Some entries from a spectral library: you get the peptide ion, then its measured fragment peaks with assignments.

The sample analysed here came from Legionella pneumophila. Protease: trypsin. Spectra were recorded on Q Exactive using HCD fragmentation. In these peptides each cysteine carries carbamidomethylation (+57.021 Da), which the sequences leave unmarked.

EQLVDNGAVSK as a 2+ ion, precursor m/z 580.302
102.055, int 0.13 "a1"
129.066, int 0.35 "internal-GA"
129.102, int 0.07 "y1-H2O"
130.086, int 0.04 "y1-NH3"
147.076, int 0.15
147.113, int 0.09 "y1"
155.081, int 0.03
185.165, int 0.14 "internal-LV-CO"
195.076, int 0.05
199.180, int 0.06
212.103, int 0.11
212.564, int 0.02
212.571, int 0.10
213.160, int 0.05 "internal-LV"
216.134, int 0.05 "y2-H2O"
223.071, int 0.09
230.113, int 0.04 "a2"
234.145, int 0.28 "y2"
240.098, int 0.75 "b2-H2O"
241.082, int 0.14 "b2-NH3"
243.109, int 0.05 "internal-NGA"
258.108, int 0.41 "b2"
287.099, int 0.04 "internal-DNG"
302.364, int 0.09
308.160, int 0.04
325.187, int 0.25
328.187, int 0.03 "internal-LVD"
333.213, int 0.16 "y3"
336.155, int 0.02
341.109, int 0.04
342.177, int 0.03 "internal-NGAV"
353.182, int 0.59 "b3-H2O"
358.135, int 0.15 "internal-DNGA"
371.192, int 0.09 "b3"
404.250, int 0.04 "y4"
407.229, int 0.04
412.183, int 0.02
424.255, int 0.05
429.209, int 0.03
440.178, int 0.08
452.250, int 0.04 "b4-H2O"
457.204, int 0.09
461.272, int 0.12 "y5"
506.774, int 0.03 "y10-H2O++"
516.241, int 0.03
539.246, int 0.03
553.262, int 0.04
556.273, int 0.03
558.288, int 0.03 "y6-NH3"
570.287, int 0.03
575.315, int 0.32 "y6"
672.331, int 0.05 "y7-H2O"
673.314, int 0.07 "y7-NH3"
690.342, int 1.00 "y7"
701.311, int 0.02
731.260, int 0.04
738.342, int 0.05 "b7-H2O"
771.399, int 0.03 "y8-H2O"
772.385, int 0.02 "y8-NH3"
789.410, int 0.65 "y8"
884.483, int 0.02 "y9-H2O"
902.494, int 0.51 "y9"
933.318, int 0.02
1013.526, int 0.03 "y10-NH3"
Estimated confidence: secure

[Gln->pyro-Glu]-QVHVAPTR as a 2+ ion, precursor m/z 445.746
110.072, int 0.53 "immonium H"
112.087, int 0.03 "immonium R-NH3"
129.102, int 0.05
130.086, int 0.11
147.113, int 0.22
149.045, int 0.03
158.092, int 0.04 "y1-NH3"
159.076, int 0.03
167.081, int 0.09
175.119, int 0.19 "y1"
178.050, int 0.02
183.113, int 0.05 "a2"
183.149, int 0.07
187.071, int 0.03
195.076, int 0.16
209.140, int 0.09 "internal-VH-CO"
211.144, int 0.03
212.923, int 0.08
237.135, int 0.09 "internal-VH"
256.158, int 0.03
259.075, int 0.13
260.197, int 0.03
265.129, int 0.02
277.085, int 0.04
302.365, int 0.06
304.177, int 0.02
311.182, int 0.02
320.172, int 0.22 "a3"
320.680, int 0.08
324.119, int 0.03
330.156, int 0.02 "b3-H2O"
340.695, int 0.32 "y6++"
341.018, int 0.03
348.166, int 1.00 "b3"
352.679, int 0.06
355.209, int 0.05 "y3-H2O"
356.192, int 0.06 "y3-NH3"
357.249, int 0.19
359.028, int 0.11
373.197, int 0.03
373.219, int 0.38 "y3"
382.202, int 0.05
388.117, int 0.13
395.221, int 0.03
396.193, int 0.02
405.197, int 0.04
413.712, int 0.65
419.240, int 0.21
426.246, int 0.02 "y4-H2O"
427.229, int 0.04 "y4-NH3"
436.740, int 0.04 "precursor-H2O++"
471.154, int 0.05
504.284, int 0.02
517.142, int 0.02
518.272, int 0.16 "b5"
535.152, int 0.06
543.325, int 0.74 "y5"
551.319, int 0.03
553.309, int 0.02
569.329, int 0.03
615.317, int 0.04
623.326, int 0.02
633.328, int 0.08
680.384, int 0.04 "y6"
Estimated confidence: secure

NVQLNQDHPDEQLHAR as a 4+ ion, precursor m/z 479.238
100.076, int 0.06
101.072, int 0.18 "immonium Q"
110.072, int 0.24 "immonium H"
115.087, int 0.06
127.087, int 0.12
129.066, int 0.05
141.103, int 0.19
143.082, int 0.05
169.098, int 0.20
175.119, int 0.12 "y1"
186.124, int 1.00 "a2"
192.111, int 0.07 "y3++"
196.145, int 0.06
197.129, int 0.24
201.124, int 0.05
211.108, int 0.04
212.581, int 0.06
212.588, int 0.19
212.593, int 0.05
212.598, int 0.04
212.602, int 0.04
213.087, int 0.04 "internal-PD"
214.119, int 0.14 "b2"
214.156, int 0.10 "internal-QL-CO"
225.124, int 0.06
228.135, int 0.08 "internal-VQ"
235.108, int 0.05
238.119, int 0.06
242.150, int 0.08 "internal-QL"
243.109, int 0.04 "internal-NQ"
246.157, int 0.14 "y2"
253.094, int 0.08 "internal-DH"
302.364, int 0.16
339.167, int 0.05
368.199, int 0.04 "y6-H2O++"
377.204, int 0.04 "y6++"
383.216, int 0.23 "y3"
398.240, int 0.04
473.284, int 0.05
483.245, int 0.28 "y8++"
486.304, int 0.04
495.195, int 0.05 "internal-NQDH"
496.300, int 0.14 "y4"
542.770, int 0.04 "y9-H2O++"
551.775, int 0.08 "y9++"
561.606, int 0.11
568.346, int 0.06
581.269, int 0.08 "b10++"
588.311, int 0.13
609.289, int 0.07 "y10++"
624.359, int 0.08 "y5"
643.281, int 0.07
664.805, int 0.07 "y11-NH3++"
717.356, int 0.16
718.329, int 0.06
721.826, int 0.06 "y12-NH3++"
730.339, int 0.19 "y12++"
735.824, int 0.05
753.402, int 0.11 "y6"
786.883, int 0.07 "y13++"
791.873, int 0.07
816.423, int 0.10
868.430, int 0.09 "y7"
965.482, int 0.38 "y8"
Estimated confidence: secure

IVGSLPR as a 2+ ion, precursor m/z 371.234
110.072, int 0.02
120.081, int 0.08
129.055, int 0.01
129.102, int 0.02
130.086, int 0.01
136.076, int 0.03
147.113, int 0.02
175.119, int 0.03 "y1"
185.165, int 0.52 "a2"
189.087, int 0.02
191.118, int 0.05
197.128, int 0.01
212.103, int 0.02
212.139, int 0.01
213.160, int 0.11 "b2"
214.582, int 0.02
255.145, int 0.12 "y2-NH3"
272.171, int 0.04 "y2"
285.009, int 0.10
310.176, int 0.01
351.202, int 0.01
355.069, int 0.11
385.255, int 0.01 "y3"
472.288, int 0.03 "y4"
511.299, int 0.03 "y5-H2O"
512.282, int 0.01 "y5-NH3"
521.272, int 0.02
522.275, int 0.04
524.262, int 0.02
529.309, int 1.00 "y5"
628.377, int 0.25 "y6"
Estimated confidence: secure

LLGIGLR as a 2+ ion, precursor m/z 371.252
101.060, int 0.01
109.065, int 0.01
111.044, int 0.02
115.076, int 0.01
120.081, int 0.02
123.081, int 0.01
129.055, int 0.03
139.075, int 0.02
143.118, int 0.03 "internal-LG-CO"
147.065, int 0.01
151.075, int 0.01
158.092, int 0.02 "y1-NH3"
167.081, int 0.05
169.086, int 0.03
171.113, int 0.02 "internal-LG"
175.119, int 0.08 "y1"
199.180, int 0.52 "a2"
213.201, int 0.01
225.112, int 0.01
227.175, int 0.11 "b2"
228.134, int 0.02 "internal-GIG"
268.978, int 0.01
271.176, int 0.01 "y2-NH3"
284.197, int 0.04 "b3"
285.009, int 0.20
288.203, int 0.01 "y2"
299.061, int 0.01
302.363, int 0.02
303.020, int 0.01
307.154, int 0.01
313.223, int 0.01
319.703, int 0.01
325.165, int 0.01
328.198, int 0.04 "y3-NH3"
335.149, int 0.01
341.218, int 0.01 "internal-LGIG"
345.224, int 0.08 "y3"
353.159, int 0.01
355.070, int 0.19
458.308, int 0.04 "y4"
480.293, int 0.01
498.303, int 0.04 "y5-NH3"
515.330, int 1.00 "y5"
628.414, int 0.24 "y6"
638.398, int 0.01
Estimated confidence: probable
Also possible: LIGIGLR (outside chance)